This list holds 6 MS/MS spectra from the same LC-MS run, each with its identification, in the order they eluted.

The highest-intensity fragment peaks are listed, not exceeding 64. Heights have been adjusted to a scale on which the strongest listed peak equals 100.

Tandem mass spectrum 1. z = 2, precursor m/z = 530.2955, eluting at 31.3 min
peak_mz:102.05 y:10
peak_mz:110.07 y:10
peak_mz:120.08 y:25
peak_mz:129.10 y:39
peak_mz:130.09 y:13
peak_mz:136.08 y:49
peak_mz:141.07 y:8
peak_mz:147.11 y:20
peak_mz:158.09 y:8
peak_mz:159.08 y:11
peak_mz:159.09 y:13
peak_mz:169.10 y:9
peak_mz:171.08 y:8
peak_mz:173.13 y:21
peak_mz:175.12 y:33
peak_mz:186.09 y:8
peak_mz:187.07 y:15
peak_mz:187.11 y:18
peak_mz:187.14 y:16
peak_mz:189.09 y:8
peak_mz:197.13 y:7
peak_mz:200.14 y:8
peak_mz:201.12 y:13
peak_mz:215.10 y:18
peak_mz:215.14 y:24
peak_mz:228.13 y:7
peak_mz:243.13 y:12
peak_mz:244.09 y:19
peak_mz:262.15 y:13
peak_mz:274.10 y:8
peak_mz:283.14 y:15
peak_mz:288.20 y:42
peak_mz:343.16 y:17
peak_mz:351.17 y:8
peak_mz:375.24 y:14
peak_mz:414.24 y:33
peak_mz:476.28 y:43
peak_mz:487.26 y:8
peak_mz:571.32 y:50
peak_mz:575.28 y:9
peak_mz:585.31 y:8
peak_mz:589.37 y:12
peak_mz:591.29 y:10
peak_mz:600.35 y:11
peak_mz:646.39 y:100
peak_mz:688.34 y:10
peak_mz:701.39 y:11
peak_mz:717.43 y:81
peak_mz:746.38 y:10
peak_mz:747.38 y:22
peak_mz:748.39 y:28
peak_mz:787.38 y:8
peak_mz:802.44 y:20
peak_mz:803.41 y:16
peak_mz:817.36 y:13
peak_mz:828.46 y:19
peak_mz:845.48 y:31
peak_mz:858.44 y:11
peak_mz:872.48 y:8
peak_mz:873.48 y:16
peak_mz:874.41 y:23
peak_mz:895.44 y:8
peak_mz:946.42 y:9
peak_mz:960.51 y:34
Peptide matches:
* VDQAGLTLSR [0.99]
Elemental formula: C44H78N14O16; Monoisotopic mass: 1058.5720 Da; Precursor error: +4.2 ppm; Backbone bonds with an ion: 9 of 9; Observed mass: 1058.576 Da
Interpreted peaks: y1 (175.12) | y2 (262.15) | y3 (375.24) | y4 (476.28) | y5 (589.37) | y6 (646.39) | y7 (717.43) | y8 (845.48) | y9 (960.51) | b2 (215.10) | b3 (343.16) | y1-NH3 (158.09) | y8-NH3 (828.46) | y8-H2O(2+) (414.24) | a2 (187.11)

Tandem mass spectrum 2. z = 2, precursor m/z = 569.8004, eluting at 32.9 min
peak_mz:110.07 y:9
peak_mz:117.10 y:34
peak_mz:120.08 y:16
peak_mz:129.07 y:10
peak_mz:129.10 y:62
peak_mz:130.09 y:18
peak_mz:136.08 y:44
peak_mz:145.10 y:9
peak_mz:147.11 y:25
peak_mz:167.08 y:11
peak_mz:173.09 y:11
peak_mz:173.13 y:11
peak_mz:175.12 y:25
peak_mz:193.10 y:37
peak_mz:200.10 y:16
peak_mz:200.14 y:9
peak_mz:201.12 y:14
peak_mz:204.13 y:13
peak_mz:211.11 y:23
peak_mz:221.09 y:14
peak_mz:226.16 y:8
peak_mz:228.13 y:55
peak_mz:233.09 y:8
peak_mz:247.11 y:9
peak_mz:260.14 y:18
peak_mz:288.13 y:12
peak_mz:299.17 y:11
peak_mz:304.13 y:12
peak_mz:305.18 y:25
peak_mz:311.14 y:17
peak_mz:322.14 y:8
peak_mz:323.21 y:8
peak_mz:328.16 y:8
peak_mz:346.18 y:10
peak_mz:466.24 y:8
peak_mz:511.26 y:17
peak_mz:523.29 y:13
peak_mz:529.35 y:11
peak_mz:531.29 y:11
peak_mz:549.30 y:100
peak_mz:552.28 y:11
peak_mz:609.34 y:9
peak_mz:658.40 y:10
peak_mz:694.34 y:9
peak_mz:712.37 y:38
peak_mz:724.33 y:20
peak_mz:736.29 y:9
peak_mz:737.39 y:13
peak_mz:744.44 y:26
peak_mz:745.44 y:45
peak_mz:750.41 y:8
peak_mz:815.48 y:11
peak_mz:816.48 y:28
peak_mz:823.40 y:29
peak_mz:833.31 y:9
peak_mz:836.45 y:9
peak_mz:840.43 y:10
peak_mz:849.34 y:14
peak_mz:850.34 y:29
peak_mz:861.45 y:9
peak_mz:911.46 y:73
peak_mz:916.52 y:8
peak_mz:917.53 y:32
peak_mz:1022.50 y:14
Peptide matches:
* VQAQYPFSAK [0.99]
Elemental formula: C53H79N13O15; Monoisotopic mass: 1137.5819 Da; Precursor error: +3.9 ppm; Backbone bonds with an ion: 6 of 9; Observed mass: 1137.586 Da
Interpreted peaks: y1 (147.11) | y3 (305.18) | y5 (549.30) | y6 (712.37) | y7 (840.43) | y8 (911.46) | b2 (228.13) | b3 (299.17) | y1-H2O (129.10) | y1-NH3 (130.09) | y2-NH3 (201.12) | y5-H2O (531.29) | y7-NH3 (823.40) | y9-NH3 (1022.50) | y9-H2O(2+) (511.26) | b2-NH3 (211.11) | a2 (200.14) | QA internal (200.10) | QAQ internal (328.16) | imm. F (120.08) | imm. Y (136.08)

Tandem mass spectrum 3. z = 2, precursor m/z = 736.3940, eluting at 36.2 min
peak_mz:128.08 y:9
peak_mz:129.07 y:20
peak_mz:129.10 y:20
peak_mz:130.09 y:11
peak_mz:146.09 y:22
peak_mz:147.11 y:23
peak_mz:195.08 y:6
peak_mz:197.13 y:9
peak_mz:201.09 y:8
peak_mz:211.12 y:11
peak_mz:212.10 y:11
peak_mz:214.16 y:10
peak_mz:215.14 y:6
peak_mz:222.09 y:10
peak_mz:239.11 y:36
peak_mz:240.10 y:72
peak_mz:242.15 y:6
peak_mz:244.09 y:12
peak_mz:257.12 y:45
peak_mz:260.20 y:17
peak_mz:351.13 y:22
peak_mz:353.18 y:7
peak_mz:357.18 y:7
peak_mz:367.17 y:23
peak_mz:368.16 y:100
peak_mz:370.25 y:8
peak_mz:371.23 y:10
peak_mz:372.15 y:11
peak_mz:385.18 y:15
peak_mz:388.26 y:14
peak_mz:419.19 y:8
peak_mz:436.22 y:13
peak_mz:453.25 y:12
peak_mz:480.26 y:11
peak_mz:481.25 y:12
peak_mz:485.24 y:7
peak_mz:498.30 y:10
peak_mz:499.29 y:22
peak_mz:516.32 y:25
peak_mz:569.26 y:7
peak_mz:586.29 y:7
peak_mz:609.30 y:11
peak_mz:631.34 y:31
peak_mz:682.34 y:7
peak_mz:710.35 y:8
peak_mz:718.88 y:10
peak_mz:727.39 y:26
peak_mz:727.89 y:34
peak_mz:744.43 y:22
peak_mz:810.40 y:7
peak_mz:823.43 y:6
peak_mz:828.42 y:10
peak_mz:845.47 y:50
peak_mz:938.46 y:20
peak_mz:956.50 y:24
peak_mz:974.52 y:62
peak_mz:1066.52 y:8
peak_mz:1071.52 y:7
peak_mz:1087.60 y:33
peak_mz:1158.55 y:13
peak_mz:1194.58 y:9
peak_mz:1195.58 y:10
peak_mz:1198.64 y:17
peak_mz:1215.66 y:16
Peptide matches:
* QQQIETLDQQLK [0.99]
Elemental formula: C62H106N18O23; Monoisotopic mass: 1470.7678 Da; Precursor error: +3.8 ppm; Backbone bonds with an ion: 10 of 11; Observed mass: 1470.773 Da
Interpreted peaks: y1 (147.11) | y2 (260.20) | y3 (388.26) | y4 (516.32) | y5 (631.34) | y6 (744.43) | y7 (845.47) | y8 (974.52) | y9 (1087.60) | y10 (1215.66) | b2 (257.12) | b3 (385.18) | y1-H2O (129.10) | y1-NH3 (130.09) | y3-H2O (370.25) | y3-NH3 (371.23) | y4-H2O (498.30) | y4-NH3 (499.29) | y8-H2O (956.50) | y10-NH3 (1198.64) | b2-H2O (239.11) | b2-NH3 (240.10) | b3-H2O (367.17) | b3-NH3 (368.16) | b4-H2O (480.26) | b5-H2O (609.30) | b6-H2O (710.35) | b7-H2O (823.43) | b8-H2O (938.46) | b9-H2O (1066.52) | b10-H2O (1194.58) | precursor-H2O(2+) (727.39) | TL-H2O internal (197.13) | QI-CO internal (214.16) | TL internal (215.14) | QI internal (242.15) | DQ internal (244.09) | LDQ internal (357.18) | DQQ internal (372.15) | LDQQ internal (485.24) | precursor-H2O(2+)+i (727.89) | b10-H2O+i (1195.58)

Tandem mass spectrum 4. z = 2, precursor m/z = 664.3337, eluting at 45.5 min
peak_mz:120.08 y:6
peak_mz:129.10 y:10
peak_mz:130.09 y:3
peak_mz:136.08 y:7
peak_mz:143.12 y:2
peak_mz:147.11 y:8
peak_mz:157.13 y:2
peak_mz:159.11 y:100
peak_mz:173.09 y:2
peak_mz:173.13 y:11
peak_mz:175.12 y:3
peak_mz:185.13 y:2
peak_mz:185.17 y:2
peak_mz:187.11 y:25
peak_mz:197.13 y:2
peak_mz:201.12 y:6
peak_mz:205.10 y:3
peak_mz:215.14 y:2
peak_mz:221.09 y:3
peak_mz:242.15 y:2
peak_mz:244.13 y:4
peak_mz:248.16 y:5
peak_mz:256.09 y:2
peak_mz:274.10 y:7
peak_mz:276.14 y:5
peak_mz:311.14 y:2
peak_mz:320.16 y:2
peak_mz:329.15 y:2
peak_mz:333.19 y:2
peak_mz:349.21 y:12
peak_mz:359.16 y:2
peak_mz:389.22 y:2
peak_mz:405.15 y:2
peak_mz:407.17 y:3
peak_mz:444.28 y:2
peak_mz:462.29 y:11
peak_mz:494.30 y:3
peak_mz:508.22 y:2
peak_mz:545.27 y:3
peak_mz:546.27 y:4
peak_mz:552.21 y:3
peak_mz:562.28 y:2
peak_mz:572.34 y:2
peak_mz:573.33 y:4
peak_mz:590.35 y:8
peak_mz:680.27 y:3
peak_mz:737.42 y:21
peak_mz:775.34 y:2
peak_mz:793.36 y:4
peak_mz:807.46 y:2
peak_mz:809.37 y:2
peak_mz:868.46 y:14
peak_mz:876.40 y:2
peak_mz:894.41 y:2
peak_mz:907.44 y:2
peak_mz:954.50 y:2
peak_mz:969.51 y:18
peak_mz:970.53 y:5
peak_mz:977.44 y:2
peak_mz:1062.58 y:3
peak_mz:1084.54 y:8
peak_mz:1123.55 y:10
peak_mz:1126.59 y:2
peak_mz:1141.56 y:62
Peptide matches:
* SVGDTMFQLTTK [0.99]
Elemental formula: C57H94N14O20S; Monoisotopic mass: 1326.6490 Da; Precursor error: +2.9 ppm; Backbone bonds with an ion: 10 of 11; Observed mass: 1326.653 Da
Interpreted peaks: y1 (147.11) | y2 (248.16) | y3 (349.21) | y4 (462.29) | y5 (590.35) | y6 (737.42) | y7 (868.46) | y8 (969.51) | y9 (1084.54) | y10 (1141.56) | b2 (187.11) | b3 (244.13) | b4 (359.16) | y1-H2O (129.10) | y1-NH3 (130.09) | y4-H2O (444.28) | y5-H2O (572.34) | y5-NH3 (573.33) | y10-H2O (1123.55) | y10-H2O(2+) (562.28) | a2 (159.11) | LT-H2O internal (197.13) | LT internal (215.14) | QL internal (242.15) | GDT-H2O internal (256.09) | GDT internal (274.10) | FQ internal (276.14) | FQL internal (389.22) | GDTM internal (405.15) | MFQ internal (407.17) | TMFQ internal (508.22) | imm. F (120.08)
Likely also present: TVTAM(+15.99)DVVYALK, charge 2, m/z 663.85; its peaks: b2 (201.12) | y4 (494.30) | y7 (807.46) | y8 (954.50) | y10 (1126.59)

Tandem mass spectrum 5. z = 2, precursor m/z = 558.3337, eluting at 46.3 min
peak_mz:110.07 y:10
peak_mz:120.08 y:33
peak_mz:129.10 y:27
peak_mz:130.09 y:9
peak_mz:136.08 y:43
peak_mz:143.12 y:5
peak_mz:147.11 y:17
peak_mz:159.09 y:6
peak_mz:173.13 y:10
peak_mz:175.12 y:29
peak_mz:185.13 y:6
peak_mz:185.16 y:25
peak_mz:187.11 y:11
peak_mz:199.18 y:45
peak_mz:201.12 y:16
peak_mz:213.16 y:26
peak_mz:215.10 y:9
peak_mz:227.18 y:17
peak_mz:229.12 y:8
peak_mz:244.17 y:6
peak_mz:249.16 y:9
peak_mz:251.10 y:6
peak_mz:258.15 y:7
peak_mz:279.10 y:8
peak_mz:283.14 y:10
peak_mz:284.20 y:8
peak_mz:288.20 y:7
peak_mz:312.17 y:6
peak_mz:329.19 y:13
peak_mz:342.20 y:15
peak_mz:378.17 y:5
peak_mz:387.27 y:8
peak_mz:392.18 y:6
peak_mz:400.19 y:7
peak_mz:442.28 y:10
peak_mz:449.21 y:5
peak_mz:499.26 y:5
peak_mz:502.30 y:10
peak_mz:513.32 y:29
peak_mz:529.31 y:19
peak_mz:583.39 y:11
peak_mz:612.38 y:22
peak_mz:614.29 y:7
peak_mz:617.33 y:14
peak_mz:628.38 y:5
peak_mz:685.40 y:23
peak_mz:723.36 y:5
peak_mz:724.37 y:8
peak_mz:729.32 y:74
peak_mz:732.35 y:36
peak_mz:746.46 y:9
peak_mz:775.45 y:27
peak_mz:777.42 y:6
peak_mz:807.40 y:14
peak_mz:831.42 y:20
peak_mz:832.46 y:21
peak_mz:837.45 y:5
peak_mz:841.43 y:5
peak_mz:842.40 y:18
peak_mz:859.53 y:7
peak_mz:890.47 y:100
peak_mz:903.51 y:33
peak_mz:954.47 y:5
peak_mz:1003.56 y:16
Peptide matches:
* VLAFGVGPSIR [0.99]
Elemental formula: C52H86N14O13; Monoisotopic mass: 1114.6499 Da; Precursor error: +2.7 ppm; Backbone bonds with an ion: 7 of 10; Observed mass: 1114.653 Da
Interpreted peaks: y1 (175.12) | y2 (288.20) | y5 (529.31) | y6 (628.38) | y7 (685.40) | y9 (903.51) | b2 (213.16) | b3 (284.20) | a2 (185.16) | imm. F (120.08)
Likely also present: LLDYVAIGPR, charge 2, m/z 558.83; its peaks: b2 (227.18) | y3 (329.19) | b3 (342.20) | y4 (442.28) | y5 (513.32) | y6 (612.38) | y7 (775.45) | y8 (890.47) | y9 (1003.56)

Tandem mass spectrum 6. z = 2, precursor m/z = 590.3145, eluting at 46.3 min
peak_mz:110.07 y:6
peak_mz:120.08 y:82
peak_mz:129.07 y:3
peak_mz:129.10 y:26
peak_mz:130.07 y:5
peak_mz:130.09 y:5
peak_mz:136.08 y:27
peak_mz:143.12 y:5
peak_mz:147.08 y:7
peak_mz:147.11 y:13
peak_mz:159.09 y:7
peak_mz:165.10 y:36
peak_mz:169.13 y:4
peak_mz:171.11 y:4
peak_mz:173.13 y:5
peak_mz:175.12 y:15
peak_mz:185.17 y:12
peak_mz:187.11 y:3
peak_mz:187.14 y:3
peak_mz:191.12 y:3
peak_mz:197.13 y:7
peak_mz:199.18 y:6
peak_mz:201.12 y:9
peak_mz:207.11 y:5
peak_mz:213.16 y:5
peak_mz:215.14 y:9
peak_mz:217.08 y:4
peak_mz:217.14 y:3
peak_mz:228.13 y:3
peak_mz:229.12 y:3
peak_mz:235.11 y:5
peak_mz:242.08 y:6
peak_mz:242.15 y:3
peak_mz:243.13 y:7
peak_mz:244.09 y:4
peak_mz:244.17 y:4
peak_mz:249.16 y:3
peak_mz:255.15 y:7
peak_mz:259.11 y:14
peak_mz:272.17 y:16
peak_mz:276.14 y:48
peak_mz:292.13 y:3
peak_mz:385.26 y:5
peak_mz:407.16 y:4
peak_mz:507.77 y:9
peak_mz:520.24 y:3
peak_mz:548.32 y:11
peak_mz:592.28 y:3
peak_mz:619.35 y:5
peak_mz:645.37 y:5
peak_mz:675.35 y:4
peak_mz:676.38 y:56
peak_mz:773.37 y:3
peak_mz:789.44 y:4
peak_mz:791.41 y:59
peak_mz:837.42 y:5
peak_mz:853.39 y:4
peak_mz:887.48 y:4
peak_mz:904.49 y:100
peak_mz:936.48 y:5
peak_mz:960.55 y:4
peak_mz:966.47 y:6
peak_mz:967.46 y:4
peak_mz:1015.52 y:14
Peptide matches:
* FQIDGAYIPR [0.99]
Elemental formula: C55H82N14O15; Monoisotopic mass: 1178.6084 Da; Precursor error: +5.1 ppm; Backbone bonds with an ion: 8 of 9; Observed mass: 1178.614 Da
Interpreted peaks: y1 (175.12) | y2 (272.17) | y3 (385.26) | y4 (548.32) | y5 (619.35) | y6 (676.38) | y7 (791.41) | y8 (904.49) | b2 (276.14) | y2-NH3 (255.15) | y9-NH3 (1015.52) | y9-H2O(2+) (507.77) | b2-NH3 (259.11) | GA internal (129.07) | ID-CO internal (201.12) | AY-CO internal (207.11) | ID internal (229.12) | AY internal (235.11) | QI internal (242.15) | DGA internal (244.09) | GAY internal (292.13) | DGAY internal (407.16) | imm. F (120.08) | imm. Y (136.08)

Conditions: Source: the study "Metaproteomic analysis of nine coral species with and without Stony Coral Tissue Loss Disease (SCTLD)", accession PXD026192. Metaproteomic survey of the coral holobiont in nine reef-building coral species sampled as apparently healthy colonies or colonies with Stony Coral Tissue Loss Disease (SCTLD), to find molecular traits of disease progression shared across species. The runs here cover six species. Recorded for this sample: organism: Pseudodiploria clivosa; material: coral nubbin (tissue with skeleton). Protease for the digest: trypsin. The mass spectrometer used for acquisition was Orbitrap Fusion Lumos.